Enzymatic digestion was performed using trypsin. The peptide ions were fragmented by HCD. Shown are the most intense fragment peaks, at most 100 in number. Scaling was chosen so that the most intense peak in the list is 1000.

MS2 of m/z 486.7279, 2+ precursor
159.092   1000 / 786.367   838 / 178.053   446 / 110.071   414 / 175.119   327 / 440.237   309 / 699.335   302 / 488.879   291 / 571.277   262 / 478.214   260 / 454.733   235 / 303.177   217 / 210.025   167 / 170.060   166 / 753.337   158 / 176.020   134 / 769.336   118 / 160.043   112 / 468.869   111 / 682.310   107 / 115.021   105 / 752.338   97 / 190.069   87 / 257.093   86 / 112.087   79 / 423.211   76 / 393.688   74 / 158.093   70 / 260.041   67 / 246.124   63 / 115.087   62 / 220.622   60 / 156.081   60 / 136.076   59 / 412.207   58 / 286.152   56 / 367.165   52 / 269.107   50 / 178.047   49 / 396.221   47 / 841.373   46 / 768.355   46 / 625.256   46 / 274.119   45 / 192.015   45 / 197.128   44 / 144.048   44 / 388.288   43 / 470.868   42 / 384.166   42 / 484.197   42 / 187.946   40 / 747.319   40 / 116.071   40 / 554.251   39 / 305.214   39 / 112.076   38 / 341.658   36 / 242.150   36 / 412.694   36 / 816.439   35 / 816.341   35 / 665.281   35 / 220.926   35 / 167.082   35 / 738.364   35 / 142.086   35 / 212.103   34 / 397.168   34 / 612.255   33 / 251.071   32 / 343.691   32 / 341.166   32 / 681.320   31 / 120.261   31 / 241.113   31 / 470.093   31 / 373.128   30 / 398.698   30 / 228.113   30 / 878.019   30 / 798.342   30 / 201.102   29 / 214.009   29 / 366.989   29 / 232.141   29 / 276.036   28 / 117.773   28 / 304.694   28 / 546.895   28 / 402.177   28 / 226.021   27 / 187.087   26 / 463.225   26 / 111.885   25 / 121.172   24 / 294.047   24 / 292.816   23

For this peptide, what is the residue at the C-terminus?
Arginine, i.e. R.

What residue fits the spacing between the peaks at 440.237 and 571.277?
The two peaks differ by 131.040; this matches methionine (M), residue mass 131.040.

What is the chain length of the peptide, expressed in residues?
The peptide has 7 residues.

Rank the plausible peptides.
WSQMHQR
Est. probability: 0.99

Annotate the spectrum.
  110.071 imm H
  112.087 imm R-NH3
  158.093 y1-NH3
  159.092 imm W
  175.119 y1
  241.113 int. MH-CO
  246.124 a2
  269.107 int. MH
  274.119 b2
  286.152 y2-NH3
  303.177 y2
  341.658 y5-NH3++
  384.166 b3-H2O
  393.688 y6++
  397.168 int. QMH
  402.177 b3
  423.211 y3-NH3
  440.237 y3
  478.214 precursor-NH3++
  484.197 int. SQMH
  554.251 y4-NH3
  571.277 y4
  682.310 y5-NH3
  699.335 y5
  768.355 y6-H2O
  769.336 y6-NH3
  786.367 y6
  798.342 b6

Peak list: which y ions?
y1, y2, y3, y4, y5 and y6.

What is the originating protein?
Lipopolysaccharide-responsive and beige-like anchor protein (Lrba, Q9ESE1, Mus musculus), residues 1308 to 1314.

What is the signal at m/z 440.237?
m/z 440.237 is assigned as y3, that is, the last 3 residues (HQR), charge 1+.

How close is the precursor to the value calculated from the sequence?
The calculated m/z is 486.7271, so the error is +1.7 ppm.